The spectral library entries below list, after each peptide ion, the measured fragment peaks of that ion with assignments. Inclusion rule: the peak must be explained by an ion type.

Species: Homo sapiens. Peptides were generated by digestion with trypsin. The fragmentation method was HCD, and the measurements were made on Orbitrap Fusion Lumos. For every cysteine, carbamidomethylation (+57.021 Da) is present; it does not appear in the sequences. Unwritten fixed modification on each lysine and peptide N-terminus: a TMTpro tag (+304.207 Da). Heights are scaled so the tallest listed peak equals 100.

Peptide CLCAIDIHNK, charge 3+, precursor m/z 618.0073
'110.071' '33' = imm H
'223.155' '3' = int(IH-CO)
'251.150' '10' = int(IH)
'252.109' '6' = int(HN)
'300.155' '3' = int(AID)
'305.214' '10' = cleaved tag
'343.201' '3' = y3-NH3^2+
'351.715' '51' = y3^2+
'408.257' '12' = y4^2+
'451.320' '31' = y1
'460.186' '4' = int(CAID)
'465.245' '16' = b1
'465.770' '4' = y5^2+
'548.336' '6' = y2-NH3
'550.334' '2' = a2
'565.363' '75' = y2
'578.330' '19' = b2
'612.334' '5' = precursor-NH3^3+
'644.329' '6' = b8^2+
'701.351' '4' = b9^2+
'702.422' '34' = y3
'710.361' '5' = a3
'738.360' '20' = b3
'781.403' '4' = a4
'809.397' '41' = b4
'815.506' '9' = y4
'894.487' '4' = a5
'922.482' '14' = b5
'930.533' '15' = y5
'1037.508' '100' = b6
'1043.617' '4' = y6
'1114.653' '3' = y7
'1122.597' '3' = a7
'1150.592' '24' = b7
'1274.686' '3' = y8
Conf.: high, 99%

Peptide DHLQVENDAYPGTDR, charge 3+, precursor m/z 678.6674
'110.071' '11' = imm H
'175.119' '39' = y1
'279.154' '48' = b2^2+
'335.696' '33' = b3^2+
'399.725' '100' = b4^2+
'420.241' '33' = b1
'449.259' '24' = b5^2+
'513.781' '11' = b6^2+
'528.241' '13' = y5-NH3
'545.267' '65' = y5
'557.300' '89' = b2
'628.315' '20' = b8^2+
'642.389' '10' = a3
'663.833' '10' = b9^2+
'670.384' '46' = b3
'708.330' '20' = y6
'779.367' '45' = y7
'798.442' '15' = b4
'894.393' '19' = y8
'1008.436' '40' = y9
'1120.463' '11' = y10-NH3
'1137.478' '43' = y10
'1236.547' '34' = y11
'1347.584' '9' = y12-NH3
Conf.: high, 99%

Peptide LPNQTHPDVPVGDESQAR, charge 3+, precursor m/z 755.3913
'110.071' '34' = imm H
'175.119' '6' = y1
'212.103' '3' = int(PN)
'213.087' '14' = int(PD)
'305.215' '3' = cleaved tag
'312.155' '5' = int(PDV)
'340.162' '5' = int(PNQ)
'390.304' '4' = a1
'418.299' '42' = b1
'441.209' '3' = int(PNQT)
'461.247' '7' = y4
'479.733' '5' = y9^2+
'489.278' '7' = b6-H2O^2+
'498.284' '11' = b6^2+
'578.268' '5' = y11-NH3^2+
'590.289' '19' = y5
'604.323' '29' = b8^2+
'629.395' '10' = b3
'653.858' '9' = b9^2+
'694.831' '5' = y13-H2O^2+
'703.837' '3' = y13^2+
'729.458' '3' = a4
'749.718' '4' = precursor-NH3^3+
'757.453' '13' = b4
'762.337' '9' = y7
'830.505' '3' = a5
'837.942' '3' = b13^2+
'840.490' '14' = b5-H2O
'858.500' '31' = b5
'861.408' '6' = y8
'923.937' '11' = y17^2+
'941.433' '4' = y9-NH3
'958.458' '75' = y9
'967.564' '3' = a6
'995.559' '8' = b6
'1057.526' '37' = y10
'1172.552' '10' = y11
'1251.595' '3' = y12-H2O
'1269.605' '100' = y12
'1406.663' '7' = y13
'1507.711' '3' = y14
Conf.: high, 99%